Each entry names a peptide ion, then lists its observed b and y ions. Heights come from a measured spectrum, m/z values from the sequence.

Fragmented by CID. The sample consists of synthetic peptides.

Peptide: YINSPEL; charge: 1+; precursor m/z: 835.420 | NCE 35
704.325|490[b6] 672.356|20[y6]
575.282|60[b5] 559.272|240[y5]
478.230|470[b4] 445.229|240[y4]
391.198|50[b3] 358.197|999[y3]
277.155|40[b2]

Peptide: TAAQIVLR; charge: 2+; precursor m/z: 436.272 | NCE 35
770.488|30[y7] 699.451|999[y6]
697.424|80[b7] 628.414|340[y5]
584.340|90[b6] 500.355|450[y4]
485.272|160[b5] 387.271|370[y3]
385.748|40[y7^2] 372.188|160[b4]
350.229|350[y6^2] 314.711|30[y5^2]
288.203|170[y2] 244.129|130[b3]
175.119|80[y1] 173.092|340[b2]

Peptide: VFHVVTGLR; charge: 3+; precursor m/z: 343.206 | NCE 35
644.409|40[y6] 582.340|80[b5]
545.341|50[y5] 483.271|210[b4]
464.772|999[y8^2] 446.272|729[y4]
391.238|130[y7^2] 384.203|100[b3]
370.708|10[b7^2] 322.708|20[y6^2]
291.674|230[b5^2] 288.203|50[y2]
273.174|40[y5^2] 247.144|20[b2]
242.139|30[b4^2] 223.640|190[y4^2]
175.119|80[y1] 173.116|30[y3^2]

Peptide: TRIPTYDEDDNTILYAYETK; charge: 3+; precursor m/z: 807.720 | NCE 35
1534.702|10[b13] 1445.679|10[y12]
1421.618|40[b12] 1320.570|40[b11]
1215.626|10[y10] 1206.527|40[b10]
1138.024|120[b19^2] 1101.583|40[y9]
1091.500|40[b9] 1087.500|70[b18^2]
1082.502|20[y18^2] 1025.960|10[y17^2]
1022.979|270[b17^2] 1000.535|340[y8]
977.434|20[y16^2] 976.473|40[b8]
941.447|360[b16^2] 905.928|400[b15^2]
887.451|999[y7] 847.431|40[b7]
824.397|420[b14^2] 787.865|50[y13^2]
774.367|739[y6] 767.855|929[b13^2]
732.404|60[b6] 723.343|10[y12^2]
711.313|490[b12^2] 660.789|80[b11^2]
611.304|410[y5] 603.767|30[b10^2]
569.341|20[b5] 546.254|20[b9^2]
540.266|340[y4] 424.219|20[b7^2]
377.203|80[y3] 371.240|40[b3]
258.156|20[b2] 248.160|40[y2]

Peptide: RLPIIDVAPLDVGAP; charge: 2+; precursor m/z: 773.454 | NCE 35
1430.837|40[b14] 1359.799|30[b13]
1302.778|90[b12] 1276.715|20[y13]
1203.710|40[b11] 1088.683|20[b10]
1066.578|20[y11] 953.494|20[y10]
878.546|260[b8] 838.467|20[y9]
807.509|100[b7] 739.398|100[y8]
715.922|999[b14^2] 708.440|30[b6]
680.403|170[b13^2] 668.361|240[y7]
651.893|70[b12^2] 602.358|20[b11^2]
593.413|50[b5] 480.329|20[b4]
458.225|10[y5] 343.198|10[y4]
244.129|20[y3]

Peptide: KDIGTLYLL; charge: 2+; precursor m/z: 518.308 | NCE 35
907.513|20[y8] 904.514|999[b8]
792.487|310[y7] 791.430|729[b7]
679.403|70[y6] 628.366|240[b6]
622.381|20[y5] 452.761|759[b8^2]
414.235|30[b4] 408.249|140[y3]
396.219|80[b7^2] 357.213|100[b3]
245.186|240[y2] 244.129|20[b2]

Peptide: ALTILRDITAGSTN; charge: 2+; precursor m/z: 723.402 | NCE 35
1313.742|23[b13] 1261.675|12[y12]
1212.695|244[b12] 1160.627|46[y11]
1125.663|314[b11] 1068.641|999[b10]
1047.543|93[y10] 997.604|709[b9]
934.459|128[y9] 896.556|929[b8]
783.472|70[b7] 778.358|93[y8]
687.883|221[y13^2] 668.445|163[b6]
663.331|23[y7] 657.375|174[b13^2]
631.341|128[y12^2] 606.851|105[b12^2]
580.817|35[y11^2] 563.335|81[b11^2]
550.247|604[y6] 534.824|35[b10^2]
524.275|23[y10^2] 512.344|35[b5]
499.306|58[b9^2] 467.733|23[y9^2]
449.199|325[y5] 399.260|46[b4]
378.162|221[y4] 321.140|70[y3]
286.176|35[b3] 234.108|70[y2]

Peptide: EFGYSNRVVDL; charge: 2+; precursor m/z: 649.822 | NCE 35
1167.543|41[b10] 1052.516|724[b9]
1022.527|316[y9] 965.505|61[y8]
953.448|285[b8] 854.379|92[b7]
802.442|489[y7] 715.410|122[y6]
698.278|10[b6] 601.367|143[y5]
584.235|999[b5] 526.762|285[b9^2]
511.767|82[y9^2] 497.203|82[b4]
483.256|41[y8^2] 477.227|133[b8^2]
445.266|71[y4] 427.693|31[b7^2]
346.197|184[y3] 334.140|20[b3]
277.118|61[b2] 247.129|673[y2]

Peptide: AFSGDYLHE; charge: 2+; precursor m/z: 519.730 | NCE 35
891.400|20[b8] 820.347|999[y7]
754.341|30[b7] 733.315|160[y6]
676.294|50[y5] 641.257|20[b6]
561.267|60[y4] 484.211|90[y8^2]
478.193|30[b5] 446.203|20[b8^2]
410.677|60[y7^2] 398.203|30[y3]
306.145|80[b3] 285.119|40[y2]
281.137|20[y4^2] 219.113|220[b2]